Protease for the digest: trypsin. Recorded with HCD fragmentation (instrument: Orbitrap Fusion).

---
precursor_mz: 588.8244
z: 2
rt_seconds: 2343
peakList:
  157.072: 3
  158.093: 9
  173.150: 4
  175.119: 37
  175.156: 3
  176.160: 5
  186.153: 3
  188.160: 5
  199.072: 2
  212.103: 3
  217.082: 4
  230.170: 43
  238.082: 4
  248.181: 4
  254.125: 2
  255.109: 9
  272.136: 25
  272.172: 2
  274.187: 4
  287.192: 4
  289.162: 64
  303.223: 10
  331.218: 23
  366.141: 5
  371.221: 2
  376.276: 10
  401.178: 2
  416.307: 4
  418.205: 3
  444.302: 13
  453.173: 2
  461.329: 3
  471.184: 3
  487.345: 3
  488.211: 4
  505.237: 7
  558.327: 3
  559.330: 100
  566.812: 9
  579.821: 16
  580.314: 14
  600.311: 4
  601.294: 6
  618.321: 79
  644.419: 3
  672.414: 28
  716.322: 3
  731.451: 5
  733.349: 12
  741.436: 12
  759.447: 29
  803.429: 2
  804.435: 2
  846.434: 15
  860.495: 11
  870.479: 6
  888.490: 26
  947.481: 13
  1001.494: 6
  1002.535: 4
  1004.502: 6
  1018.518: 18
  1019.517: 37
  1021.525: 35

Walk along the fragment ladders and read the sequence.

With m/z 588.8244 and charge 2+, the precursor has a neutral mass of 1175.634 Da.

Beginning at water plus a proton (19.018), read the y ions from the C-terminus:
y1 175.119: +156.101 = R
y2 289.162: +114.043 = N
y3 418.205: +129.043 = E
y4 505.237: +87.032 = S
y5 618.321: +113.084 = L/I
y6 733.349: +115.028 = D
y7 846.434: +113.085 = L/I
From the end of the y ladder to the whole peptide (MH+): 330.21 = T with the terminal +229.16

b ladder from the N-terminus, baseline proton = 1.007:
b1 331.218: +330.211 = T with the terminal +229.16
b2 444.302: +113.084 = L/I
b3 559.330: +115.028 = D
b4 672.414: +113.084 = L/I
b5 759.447: +87.033 = S
b6 888.490: +129.043 = E
b7 1002.535: +114.045 = N
Last b ion to MH+ minus water: 156.10 = R

The matching sequence is (tmt)-TLDLSENR, which has a calculated mass of 1175.635 Da. These steps cannot tell L from I.

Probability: 0.99
Fragment ions:
y1-NH3: 158.093
y1: 175.119
int. SE-H2O: 199.072
int. SE: 217.082
intact tag: 230.170
y2-NH3: 272.136
y2: 289.162
a1: 303.223
b1: 331.218
y3-NH3: 401.178
a2: 416.307
y3: 418.205
b2: 444.302
y4-NH3: 488.211
y4: 505.237
b3: 559.330
prec-H2O++: 579.821
prec-NH3++: 580.314
y5-H2O: 600.311
y5-NH3: 601.294
y5: 618.321
a4: 644.419
b4: 672.414
y6-NH3: 716.322
a5: 731.451
y6: 733.349
b5-H2O: 741.436
b5: 759.447
y7: 846.434
a6: 860.495
b6-H2O: 870.479
b6: 888.490
b7: 1002.535